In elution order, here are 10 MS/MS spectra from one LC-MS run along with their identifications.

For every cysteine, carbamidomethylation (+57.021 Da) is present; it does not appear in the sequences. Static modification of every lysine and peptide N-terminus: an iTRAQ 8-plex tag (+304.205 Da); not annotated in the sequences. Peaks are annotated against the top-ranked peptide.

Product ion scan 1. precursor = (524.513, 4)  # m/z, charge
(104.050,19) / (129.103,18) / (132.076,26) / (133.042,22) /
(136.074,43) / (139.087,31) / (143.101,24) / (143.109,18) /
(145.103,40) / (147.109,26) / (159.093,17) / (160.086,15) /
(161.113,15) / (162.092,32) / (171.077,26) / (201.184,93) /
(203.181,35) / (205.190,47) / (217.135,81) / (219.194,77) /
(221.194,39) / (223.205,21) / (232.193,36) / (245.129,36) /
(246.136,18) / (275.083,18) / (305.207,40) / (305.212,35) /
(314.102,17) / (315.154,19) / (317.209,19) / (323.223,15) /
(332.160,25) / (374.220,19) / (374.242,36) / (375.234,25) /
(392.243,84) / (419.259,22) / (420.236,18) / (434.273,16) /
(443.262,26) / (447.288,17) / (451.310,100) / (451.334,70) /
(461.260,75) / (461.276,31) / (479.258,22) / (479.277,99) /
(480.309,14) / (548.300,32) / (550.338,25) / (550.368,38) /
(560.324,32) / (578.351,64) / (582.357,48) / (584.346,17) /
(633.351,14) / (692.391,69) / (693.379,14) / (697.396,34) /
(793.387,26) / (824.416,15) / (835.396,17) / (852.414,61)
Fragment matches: immonium M = 104.050; immonium C(cam) = 133.042; cleaved tag = 305.212; int PFS = 332.160; b1 = 392.243; y1 = 451.310; b2-H2O = 461.260; b2 = 479.277; b3-H2O = 560.324; b3 = 578.351; y2 = 582.357; b4 = 692.391; y3 = 697.396; b5-NH3 = 835.396; b5 = 852.414
First choice: SSVNCPFSSQDMK (almost certain)
Intensity explained: 35%; Bond coverage: 8 of 12; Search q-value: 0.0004; From protein: RNA helicase (DHX9, A0ABI7WE28); Organism: Felis catus

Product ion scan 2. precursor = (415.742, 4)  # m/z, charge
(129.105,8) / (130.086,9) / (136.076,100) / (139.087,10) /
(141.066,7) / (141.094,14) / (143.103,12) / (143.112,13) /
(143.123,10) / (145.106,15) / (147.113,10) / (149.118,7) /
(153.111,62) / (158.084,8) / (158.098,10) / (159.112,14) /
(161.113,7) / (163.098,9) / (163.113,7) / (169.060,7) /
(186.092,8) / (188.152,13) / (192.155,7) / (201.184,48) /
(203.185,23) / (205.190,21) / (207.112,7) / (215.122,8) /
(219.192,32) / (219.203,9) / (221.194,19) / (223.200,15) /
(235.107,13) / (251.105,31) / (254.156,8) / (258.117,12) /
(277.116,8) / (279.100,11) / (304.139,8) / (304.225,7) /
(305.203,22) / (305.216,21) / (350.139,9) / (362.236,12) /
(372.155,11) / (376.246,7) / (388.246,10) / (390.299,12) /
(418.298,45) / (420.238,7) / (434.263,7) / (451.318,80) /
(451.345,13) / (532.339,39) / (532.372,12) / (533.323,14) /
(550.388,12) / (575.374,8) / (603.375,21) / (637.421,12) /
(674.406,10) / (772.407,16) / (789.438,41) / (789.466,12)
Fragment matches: immonium Y = 136.076; a1 = 390.299; b1 = 418.298; y1 = 451.318; b2 = 532.339; y2-H2O = 532.372; y2 = 550.388; a3 = 575.374; b3 = 603.375; y3 = 637.421; b4 = 674.406; b5-NH3 = 772.407; b5 = 789.438
First choice: INAADYASVK (almost certain)
Intensity explained: 37%; Bond coverage: 8 of 9; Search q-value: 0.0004; From protein: Putative protein-lysine deacylase ABHD14B (ABHD14B, A0ABI8A1N4); Organism: Felis catus

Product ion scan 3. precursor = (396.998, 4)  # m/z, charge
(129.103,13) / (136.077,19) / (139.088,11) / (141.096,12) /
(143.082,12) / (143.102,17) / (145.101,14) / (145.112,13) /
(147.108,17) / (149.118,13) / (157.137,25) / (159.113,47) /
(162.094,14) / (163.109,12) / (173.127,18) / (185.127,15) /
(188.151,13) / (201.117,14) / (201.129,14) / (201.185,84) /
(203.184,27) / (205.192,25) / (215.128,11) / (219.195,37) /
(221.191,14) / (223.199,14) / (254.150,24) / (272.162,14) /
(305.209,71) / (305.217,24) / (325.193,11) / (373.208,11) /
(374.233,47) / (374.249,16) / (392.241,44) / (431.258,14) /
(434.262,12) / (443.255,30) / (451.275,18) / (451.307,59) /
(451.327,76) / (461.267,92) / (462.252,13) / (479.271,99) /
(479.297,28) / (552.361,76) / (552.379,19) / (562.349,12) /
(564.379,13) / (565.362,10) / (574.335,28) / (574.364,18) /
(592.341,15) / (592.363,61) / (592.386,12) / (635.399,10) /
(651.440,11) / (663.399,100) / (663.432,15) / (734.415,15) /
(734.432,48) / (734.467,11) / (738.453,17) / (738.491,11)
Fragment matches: cleaved tag = 305.209; b1 = 392.241; a2 = 451.275; y1 = 451.307; b2-H2O = 461.267; b2 = 479.271; y2 = 552.361; b3-H2O = 574.335; b3 = 592.363; a4 = 635.399; y3 = 651.440; b4 = 663.399; b5 = 734.432; y4 = 738.453
First choice: SSIAAISVTK (almost certain)
Intensity explained: 42%; Bond coverage: 9 of 9; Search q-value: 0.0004; From protein: AIG1-type G domain-containing protein (A0ABI8AAE0); Organism: Felis catus

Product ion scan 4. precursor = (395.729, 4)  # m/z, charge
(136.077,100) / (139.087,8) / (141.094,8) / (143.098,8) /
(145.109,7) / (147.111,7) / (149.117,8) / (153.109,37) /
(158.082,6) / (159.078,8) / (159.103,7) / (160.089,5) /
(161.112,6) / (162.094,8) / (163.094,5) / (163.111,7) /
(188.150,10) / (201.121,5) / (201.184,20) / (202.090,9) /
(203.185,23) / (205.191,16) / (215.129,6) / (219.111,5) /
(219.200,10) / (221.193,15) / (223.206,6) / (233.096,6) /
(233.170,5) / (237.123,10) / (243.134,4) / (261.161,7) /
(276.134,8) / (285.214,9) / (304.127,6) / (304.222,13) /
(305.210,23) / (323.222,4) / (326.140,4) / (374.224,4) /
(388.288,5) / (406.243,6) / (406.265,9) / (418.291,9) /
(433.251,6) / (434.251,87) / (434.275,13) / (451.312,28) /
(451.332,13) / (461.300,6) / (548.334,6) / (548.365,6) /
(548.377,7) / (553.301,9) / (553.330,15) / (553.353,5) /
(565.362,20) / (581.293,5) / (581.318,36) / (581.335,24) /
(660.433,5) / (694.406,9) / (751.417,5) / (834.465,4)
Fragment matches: immonium Y = 136.077; cleaved tag = 305.210; a1 = 406.265; b1 = 434.251; y1 = 451.312; y2-NH3 = 548.334; a2 = 553.330; y2 = 565.362; b2 = 581.318; b3 = 694.406; b4 = 751.417; b5-H2O = 834.465
First choice: EFLGTYNK (almost certain)
Intensity explained: 43%; Bond coverage: 6 of 7; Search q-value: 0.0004

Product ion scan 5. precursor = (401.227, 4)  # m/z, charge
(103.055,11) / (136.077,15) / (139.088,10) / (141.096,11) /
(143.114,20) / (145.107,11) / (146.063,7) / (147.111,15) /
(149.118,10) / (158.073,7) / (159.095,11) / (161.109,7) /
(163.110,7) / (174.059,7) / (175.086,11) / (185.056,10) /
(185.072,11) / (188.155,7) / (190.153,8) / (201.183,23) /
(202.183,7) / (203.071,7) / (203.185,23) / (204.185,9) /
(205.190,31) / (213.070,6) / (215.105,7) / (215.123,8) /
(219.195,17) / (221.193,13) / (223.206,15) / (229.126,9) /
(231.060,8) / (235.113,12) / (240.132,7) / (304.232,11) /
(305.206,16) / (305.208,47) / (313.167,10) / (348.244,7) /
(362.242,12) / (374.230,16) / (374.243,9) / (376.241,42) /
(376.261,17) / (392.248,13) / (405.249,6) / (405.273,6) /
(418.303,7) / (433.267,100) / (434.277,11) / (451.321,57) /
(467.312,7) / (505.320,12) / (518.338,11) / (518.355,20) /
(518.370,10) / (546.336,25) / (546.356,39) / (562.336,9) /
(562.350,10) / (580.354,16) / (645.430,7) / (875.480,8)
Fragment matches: a2 = 405.273; b2 = 433.267; y1 = 451.321; a3 = 518.355; b3 = 546.356; y2-H2O = 562.350; y2 = 580.354; b4 = 645.430; b6 = 875.480
First choice: AGLVDDFEK (almost certain)
Intensity explained: 27%; Bond coverage: 6 of 8; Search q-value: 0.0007; From protein: ATP synthase subunit d, mitochondrial (ATP5PD, A0ABI8AKQ6); Organism: Felis catus

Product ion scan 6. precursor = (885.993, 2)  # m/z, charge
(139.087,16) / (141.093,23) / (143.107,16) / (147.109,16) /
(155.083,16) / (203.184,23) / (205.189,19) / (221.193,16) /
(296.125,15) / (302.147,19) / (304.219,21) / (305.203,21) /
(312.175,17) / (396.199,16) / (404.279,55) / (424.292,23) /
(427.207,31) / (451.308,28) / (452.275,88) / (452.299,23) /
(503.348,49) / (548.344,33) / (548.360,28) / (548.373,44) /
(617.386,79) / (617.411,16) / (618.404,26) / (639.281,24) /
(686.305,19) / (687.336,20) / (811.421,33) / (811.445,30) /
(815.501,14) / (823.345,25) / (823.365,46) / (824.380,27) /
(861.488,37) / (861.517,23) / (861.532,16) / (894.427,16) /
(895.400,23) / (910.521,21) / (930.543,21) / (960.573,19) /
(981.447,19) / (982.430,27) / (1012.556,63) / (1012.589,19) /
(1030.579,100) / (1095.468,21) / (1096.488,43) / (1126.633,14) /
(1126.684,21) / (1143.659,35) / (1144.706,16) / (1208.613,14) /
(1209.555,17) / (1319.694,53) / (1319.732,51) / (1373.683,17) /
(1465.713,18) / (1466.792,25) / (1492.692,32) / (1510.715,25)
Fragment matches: a1 = 424.292; b1 = 452.275; y2 = 548.373; b4 = 811.421; y5 = 861.488; y6 = 960.573; y9 = 1319.732
First choice: FPFDVPSEPK (highly likely)
Intensity explained: 16%; Bond coverage: 4 of 9; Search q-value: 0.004; From protein: Titin (TTN, A0ABI8A553); Organism: Felis catus

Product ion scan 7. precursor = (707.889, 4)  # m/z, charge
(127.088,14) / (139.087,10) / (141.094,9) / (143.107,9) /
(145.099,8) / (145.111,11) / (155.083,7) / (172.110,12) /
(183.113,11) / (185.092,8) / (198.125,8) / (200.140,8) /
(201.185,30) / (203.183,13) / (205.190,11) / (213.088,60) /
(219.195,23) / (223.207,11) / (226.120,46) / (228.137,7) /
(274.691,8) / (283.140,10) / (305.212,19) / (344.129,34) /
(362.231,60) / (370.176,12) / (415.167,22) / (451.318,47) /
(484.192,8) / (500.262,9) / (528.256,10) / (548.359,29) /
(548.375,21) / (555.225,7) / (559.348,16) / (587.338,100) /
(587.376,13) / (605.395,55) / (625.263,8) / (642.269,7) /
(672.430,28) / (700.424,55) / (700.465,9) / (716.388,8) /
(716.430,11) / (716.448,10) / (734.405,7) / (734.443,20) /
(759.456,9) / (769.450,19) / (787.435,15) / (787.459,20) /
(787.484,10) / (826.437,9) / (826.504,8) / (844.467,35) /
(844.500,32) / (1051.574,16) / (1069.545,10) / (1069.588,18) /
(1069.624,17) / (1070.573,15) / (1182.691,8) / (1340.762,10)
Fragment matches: int GP-CO = 127.088; int GP = 155.083; int PD-CO = 185.092; int PQ-CO = 198.125; int LN-CO = 200.140; int PD = 213.088; int PQ = 226.120; int LN = 228.137; y2++ = 274.691; int GPQ = 283.140; cleaved tag = 305.212; int PDM = 344.129; b1 = 362.231; int APDM = 415.167; y1 = 451.318; y2 = 548.375; a3 = 559.348; b3 = 587.338; y3 = 605.395; a4 = 672.430; b4 = 700.424; y4-H2O = 716.430; y4 = 734.443; b5-H2O = 769.450; b5 = 787.459; b6 = 844.467; b8-H2O = 1051.574; b8 = 1069.588; b9 = 1182.691; b11 = 1340.762
First choice: GPQISGPQISAPDMALNLEGPK (almost certain)
Intensity explained: 65%; Bond coverage: 12 of 21; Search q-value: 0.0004; From protein: AHNAK nucleoprotein (AHNAK, A0ABI8ARF9); Organism: Felis catus

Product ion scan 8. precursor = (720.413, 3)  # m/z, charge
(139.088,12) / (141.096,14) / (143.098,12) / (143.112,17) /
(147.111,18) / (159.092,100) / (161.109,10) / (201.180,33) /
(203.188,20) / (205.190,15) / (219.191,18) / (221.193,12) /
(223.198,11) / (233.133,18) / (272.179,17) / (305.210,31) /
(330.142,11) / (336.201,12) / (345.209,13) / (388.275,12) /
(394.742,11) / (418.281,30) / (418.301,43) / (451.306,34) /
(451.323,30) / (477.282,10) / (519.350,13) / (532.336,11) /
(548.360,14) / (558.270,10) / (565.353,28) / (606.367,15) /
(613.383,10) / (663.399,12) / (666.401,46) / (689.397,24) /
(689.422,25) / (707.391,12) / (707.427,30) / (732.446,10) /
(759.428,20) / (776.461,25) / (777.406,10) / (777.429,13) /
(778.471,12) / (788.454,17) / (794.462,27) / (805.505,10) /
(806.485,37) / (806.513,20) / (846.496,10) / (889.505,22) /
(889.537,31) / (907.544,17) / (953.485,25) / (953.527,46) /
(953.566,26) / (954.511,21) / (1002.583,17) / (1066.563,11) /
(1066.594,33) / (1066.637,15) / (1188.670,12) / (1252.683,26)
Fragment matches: immonium W = 159.092; cleaved tag = 305.210; b1 = 418.301; y1 = 451.323; b2 = 519.350; y2 = 565.353; b3 = 606.367; y3 = 666.401; b4-H2O = 689.422; b4 = 707.427; y4-H2O = 776.461; y10++ = 777.429; y4 = 794.462; b5 = 806.485; y5-H2O = 889.537; y5 = 907.544; b6 = 953.527; b7 = 1066.594; b8 = 1252.683
First choice: LTSTVM[Oxidation]LWLQTNK (almost certain)
Intensity explained: 46%; Bond coverage: 12 of 12; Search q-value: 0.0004; From protein: F-actin-capping protein subunit beta (CAPZB, A0ABI7ZEQ1); Organism: Felis catus

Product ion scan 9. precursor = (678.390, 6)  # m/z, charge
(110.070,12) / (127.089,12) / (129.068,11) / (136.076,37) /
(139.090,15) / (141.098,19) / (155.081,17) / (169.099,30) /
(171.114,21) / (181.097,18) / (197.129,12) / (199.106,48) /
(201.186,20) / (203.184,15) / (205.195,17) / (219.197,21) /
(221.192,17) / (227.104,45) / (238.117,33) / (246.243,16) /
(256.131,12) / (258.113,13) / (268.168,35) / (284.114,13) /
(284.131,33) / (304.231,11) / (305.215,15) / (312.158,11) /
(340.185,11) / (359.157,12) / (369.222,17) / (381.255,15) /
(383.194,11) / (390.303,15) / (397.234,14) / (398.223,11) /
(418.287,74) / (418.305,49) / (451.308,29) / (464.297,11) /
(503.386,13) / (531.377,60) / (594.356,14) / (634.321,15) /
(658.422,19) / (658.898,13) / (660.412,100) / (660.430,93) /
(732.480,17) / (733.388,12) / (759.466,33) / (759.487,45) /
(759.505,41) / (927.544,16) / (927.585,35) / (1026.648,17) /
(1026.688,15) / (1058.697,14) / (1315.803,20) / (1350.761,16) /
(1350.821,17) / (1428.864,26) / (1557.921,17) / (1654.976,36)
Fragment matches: immonium Y = 136.076; cleaved tag = 305.215; int PEL = 340.185; int TEQ = 359.157; a1 = 390.303; a2 = 503.386; b2 = 531.377; b3 = 660.430; y4 = 732.480; b4 = 759.487; b6 = 927.585; b7 = 1026.648; y7 = 1058.697; y10 = 1315.803; y11 = 1428.864; y12 = 1557.921; y13 = 1654.976
First choice: LLEVPAVLTEQYPEGLGPTVPELGAEGLRPLAK (highly likely)
Intensity explained: 31%; Bond coverage: 11 of 32; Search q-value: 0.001

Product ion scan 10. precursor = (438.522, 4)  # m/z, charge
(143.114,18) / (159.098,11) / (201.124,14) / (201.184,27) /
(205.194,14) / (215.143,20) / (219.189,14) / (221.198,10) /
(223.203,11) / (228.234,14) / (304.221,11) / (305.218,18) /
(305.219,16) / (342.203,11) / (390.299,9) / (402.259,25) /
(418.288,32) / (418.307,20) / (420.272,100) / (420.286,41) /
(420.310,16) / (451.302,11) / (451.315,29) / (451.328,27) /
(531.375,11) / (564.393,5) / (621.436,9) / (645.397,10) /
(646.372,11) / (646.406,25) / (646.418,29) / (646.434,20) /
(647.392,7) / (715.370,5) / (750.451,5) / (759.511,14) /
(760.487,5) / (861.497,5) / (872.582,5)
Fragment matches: a1 = 390.299; b1 = 418.288; y1 = 451.315; b2 = 531.375; y2 = 564.393; b3 = 646.406; y4 = 750.451; y5-H2O = 861.497; b5 = 872.582
First choice: LIDLLEEGLK (highly likely)
Intensity explained: 18%; Bond coverage: 7 of 9; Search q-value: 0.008; From protein: Arginine--tRNA ligase, cytoplasmic (WWC1, A0ABI7YVE8); Organism: Felis catus

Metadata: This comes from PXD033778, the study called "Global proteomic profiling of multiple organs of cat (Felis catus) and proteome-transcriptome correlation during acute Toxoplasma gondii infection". The sample is from Felis catus. Proteolytic enzyme: trypsin. Instrument for these spectra: TripleTOF 5600.